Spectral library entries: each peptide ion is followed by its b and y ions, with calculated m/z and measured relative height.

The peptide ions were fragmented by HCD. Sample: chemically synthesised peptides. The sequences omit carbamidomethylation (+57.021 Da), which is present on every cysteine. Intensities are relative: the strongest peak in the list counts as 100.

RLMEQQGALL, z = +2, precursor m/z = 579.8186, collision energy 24
132.102	12	y1
245.186	33	y2
393.700	4	b6++
422.211	27	b7++
457.729	38	b8++
514.271	15	b9++
530.276	2	b4
658.334	5	b5
786.393	8	b6
843.414	17	b7
914.451	100	b8
1027.535	18	b9

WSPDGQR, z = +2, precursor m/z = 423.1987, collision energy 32
175.119	16	y1
274.119	10	b2
286.643	45	y5++
360.199	51	y3
475.226	25	y4
572.279	100	y5
659.311	33	y6

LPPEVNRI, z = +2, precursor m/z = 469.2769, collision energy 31
132.102	1	y1
211.144	9	b2
288.203	1	y2
364.208	23	y6++
402.246	1	y3
403.730	1	b7++
412.735	64	y7++
437.239	1	b4
501.314	7	y4
630.357	8	y5
727.410	100	y6
824.462	5	y7

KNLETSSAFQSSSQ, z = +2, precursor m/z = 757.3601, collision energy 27
147.076	95	y1
234.108	100	y2
243.145	4	b2
321.140	20	y3
356.229	8	b3
408.173	33	y4
485.272	18	b4
489.748	5	b9++
536.231	24	y5
553.777	11	b10++
586.320	15	b5
597.293	13	b11++
673.352	8	b6
683.299	18	y6
684.326	6	b13++
754.337	4	y7
760.384	12	b7
831.421	44	b8
928.401	7	y9
978.489	38	b9
1029.448	6	y10
1106.548	42	b10
1193.580	24	b11
1280.612	17	b12
1367.644	7	b13

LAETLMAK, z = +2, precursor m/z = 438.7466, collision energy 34
147.113	100	y1
185.128	66	b2
218.150	43	y2
349.190	45	y3
382.205	11	y7++
415.219	17	b4
462.274	16	y4
563.322	39	y5
692.365	69	y6
763.402	90	y7

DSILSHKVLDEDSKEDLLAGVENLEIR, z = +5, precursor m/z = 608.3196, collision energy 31
175.119	29	y1
203.066	7	b2
265.668	8	y4++
288.203	72	y2
316.150	13	b3
322.690	4	y5++
327.166	1	b6++
387.211	3	y6++
417.246	100	y3
429.234	5	b4
436.745	2	y7++
440.748	4	b8++
497.290	7	b9++
516.266	4	b5
530.330	47	y4
554.803	10	b10++
566.284	2	b15+++
604.627	9	b16+++
619.325	3	b11++
642.321	30	b17+++
644.373	84	y5
653.325	6	b6
676.838	8	b12++
680.016	10	b18+++
703.695	5	b19+++
720.354	4	b13++
722.702	17	b20+++
773.415	44	y6
781.420	5	b7
784.402	13	b14++
848.923	6	b15++
872.484	2	y7
880.489	3	b8
906.437	9	b16++
929.505	6	y8
962.979	14	b17++
993.573	4	b9
1000.542	3	y9
1019.521	9	b18++
1055.039	5	b19++
1083.550	27	b20++
1133.084	4	b21++
1197.605	3	b22++
1352.669	2	b12

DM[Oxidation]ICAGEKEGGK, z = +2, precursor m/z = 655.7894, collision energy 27
147.113	3	y1
204.134	3	y2
261.156	23	y3
263.070	94	b2
376.154	27	b3
390.198	11	y4
468.216	12	y9++
518.293	20	y5
524.758	50	y10++
536.184	13	b4
598.276	51	y11++
607.221	8	b5
664.243	3	b6
704.357	46	y7
775.394	55	y8
793.286	8	b7
935.425	100	y9
1048.509	54	y10
1050.423	18	b9
1107.445	2	b10
1164.466	4	b11

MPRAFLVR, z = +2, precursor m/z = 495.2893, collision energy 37
175.119	100	y1
385.202	5	b3
387.271	6	y3
429.769	14	y7++
534.340	10	y4
603.307	16	b5
605.377	33	y5
716.391	35	b6
815.460	12	b7

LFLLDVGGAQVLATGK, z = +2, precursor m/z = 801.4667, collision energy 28
147.113	2	y1
204.134	11	y2
261.160	85	b2
305.182	14	y3
374.244	63	b3
376.219	14	y4
487.328	7	b4
500.793	2	y11++
602.355	16	b5
614.848	2	y13++
671.390	6	y14++
701.423	9	b6
716.430	8	y7
758.445	5	b7
787.467	8	y8
844.489	24	y9
901.510	100	y10
1000.579	34	y11
1113.630	4	b11
1115.605	59	y12
1228.690	30	y13
1341.774	13	y14

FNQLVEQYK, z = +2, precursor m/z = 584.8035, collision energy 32
147.113	13	y1
262.119	51	b2
310.176	34	y2
333.676	2	y5++
390.177	32	b3
438.235	27	y3
454.248	1	y7++
503.261	8	b4
511.269	1	y8++
567.277	68	y4
602.330	2	b5
666.346	100	y5
731.372	1	b6
779.430	66	y6
907.488	32	y7
1021.531	15	y8

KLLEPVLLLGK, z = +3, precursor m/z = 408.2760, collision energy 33
147.113	26	y1
204.134	100	y2
215.655	2	y4++
242.186	5	b2
242.660	2	b4++
272.197	2	y5++
291.186	1	b5++
317.218	89	y3
355.270	17	b3
370.257	3	y7++
430.302	58	y4
484.313	80	b4
543.386	67	y5
581.366	41	b5
642.455	7	y6
680.434	33	b6
739.508	3	y7
793.518	8	b7
906.602	2	b8

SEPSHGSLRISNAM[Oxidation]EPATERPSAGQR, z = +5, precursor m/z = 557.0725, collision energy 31
175.119	3	y1
217.082	16	b2
308.164	1	y6++
384.532	1	b11+++
386.215	3	y7++
390.539	18	y11+++
446.225	1	b13+++
450.736	2	y8++
482.565	1	y13+++
501.260	19	y9++
518.268	1	y5
536.778	17	y10++
576.294	5	b11++
585.305	100	y11++
615.321	5	y6
633.315	16	b12++
649.826	17	y12++
668.834	32	b13++
723.344	2	y13++
729.703	1	y20+++
742.352	11	b14++
748.710	10	y21+++
794.396	3	y22+++
806.873	6	b15++
823.407	2	y23+++